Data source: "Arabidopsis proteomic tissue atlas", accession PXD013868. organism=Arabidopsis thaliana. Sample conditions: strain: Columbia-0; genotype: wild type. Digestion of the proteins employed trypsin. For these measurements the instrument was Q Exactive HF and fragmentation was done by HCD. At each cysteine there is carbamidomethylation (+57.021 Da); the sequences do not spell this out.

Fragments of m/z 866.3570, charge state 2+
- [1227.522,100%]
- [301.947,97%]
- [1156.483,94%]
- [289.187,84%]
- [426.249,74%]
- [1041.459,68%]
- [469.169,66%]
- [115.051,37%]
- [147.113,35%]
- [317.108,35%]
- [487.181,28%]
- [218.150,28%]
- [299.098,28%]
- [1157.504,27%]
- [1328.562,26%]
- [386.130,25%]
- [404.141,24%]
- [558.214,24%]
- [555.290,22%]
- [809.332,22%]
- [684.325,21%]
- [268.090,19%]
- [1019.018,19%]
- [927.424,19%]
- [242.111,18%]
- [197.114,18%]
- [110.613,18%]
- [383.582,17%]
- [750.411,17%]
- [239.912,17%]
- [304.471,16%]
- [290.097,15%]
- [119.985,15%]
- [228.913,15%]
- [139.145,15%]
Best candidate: [+43.0058]-ASDSTADNNEEEHAAK
Confidence in the match: 90%
Molecular formula: C66H102N22O33 | Mass error: +0.9 ppm | Bond coverage: 13 of 15 | Neutral mass: 1730.699 Da | Order not fixed by the main ion series: S2-D3, N9-E10
Fragment ions:
* 1227.522 = y11
* 1156.483 = y10
* 289.187 = y3
* 426.249 = y4
* 1041.459 = y9
* 115.051 = b1
* 147.113 = y1
* 317.108 = b3
* 487.181 = b5-H2O
* 218.150 = y2
* 299.098 = b3-H2O
* 1328.562 = y12
* 386.130 = b4-H2O
* 404.141 = b4
* 558.214 = b6-H2O
* 555.290 = y5
* 809.332 = y15++
* 684.325 = y6
* 927.424 = y8
* 290.097 = internal SDS